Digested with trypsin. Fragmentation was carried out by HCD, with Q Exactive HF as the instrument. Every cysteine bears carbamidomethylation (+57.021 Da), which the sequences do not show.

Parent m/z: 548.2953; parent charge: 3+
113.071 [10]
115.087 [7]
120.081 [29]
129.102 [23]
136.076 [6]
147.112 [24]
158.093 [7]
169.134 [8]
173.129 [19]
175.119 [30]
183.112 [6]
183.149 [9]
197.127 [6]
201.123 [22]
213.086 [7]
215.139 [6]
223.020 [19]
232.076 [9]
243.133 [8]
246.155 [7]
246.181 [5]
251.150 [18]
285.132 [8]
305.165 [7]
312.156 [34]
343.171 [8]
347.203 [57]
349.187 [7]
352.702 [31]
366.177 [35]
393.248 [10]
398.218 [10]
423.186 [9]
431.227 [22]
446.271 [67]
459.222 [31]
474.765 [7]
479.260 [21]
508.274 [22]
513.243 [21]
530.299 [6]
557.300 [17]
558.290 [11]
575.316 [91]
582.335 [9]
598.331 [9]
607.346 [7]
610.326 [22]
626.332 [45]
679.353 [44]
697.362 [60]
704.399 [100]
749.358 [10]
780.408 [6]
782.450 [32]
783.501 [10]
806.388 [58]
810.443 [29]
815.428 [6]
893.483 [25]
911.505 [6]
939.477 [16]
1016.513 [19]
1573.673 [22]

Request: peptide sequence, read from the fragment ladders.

Precursor record: m/z 548.2953 | charge 3+ | neutral mass 1641.864 Da.

y ions: C-terminus first, starting mass water plus a proton (19.018):
y1 147.112: +128.094 = K
y2 246.181: +99.069 = V
y3 393.248: +147.067 = F
y4 508.274: +115.026 = D
y5 607.346: +99.072 = V
y6 704.399: +97.053 = P
The last y ion falls 938.47 short of MH+, which corresponds to residues not identified by this step

From the N-terminus, the b series, with one proton (1.007) as its origin:
b? 343.171: +342.164 = a gap consistent with R + W
b? 610.326: +267.155 = residues not identified by this step
b? 697.362: +87.036 = S
b? 810.443: +113.081 = L/I
b? 939.477: +129.034 = E

Result: [342.164 Da][267.155 Da]SLEPVDFVK, incomplete where a mass is shown. L is written for L/I.

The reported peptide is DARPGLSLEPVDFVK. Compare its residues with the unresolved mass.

- DAR: calculated 342.165, observed 342.164
- PGL: calculated 267.158, observed 267.155
Calculated mass 1641.873 Da; observed 1641.864 Da.

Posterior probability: 0.99
What each peak is: {"y1+": 147.112, "y2+": 246.181, "y3+": 393.248, "y3++": 197.127, "y4+": 508.274, "y5+": 607.346, "y6+": 704.399, "y6++": 352.702, "b3+": 343.171, "b6+": 610.326, "b7+": 697.362, "b7++": 349.187, "b8+": 810.443, "b9+": 939.477, "y1-H2O+": 129.102, "y7-H2O+": 815.428, "y9-NH3+": 1016.513, "b7-H2O+": 679.353, "a6+": 582.335, "a8+": 782.450, "internal-PVD": 312.156, "internal-PVDF": 459.222, "internal-PVDFV": 558.290, "Imm-F": 120.081}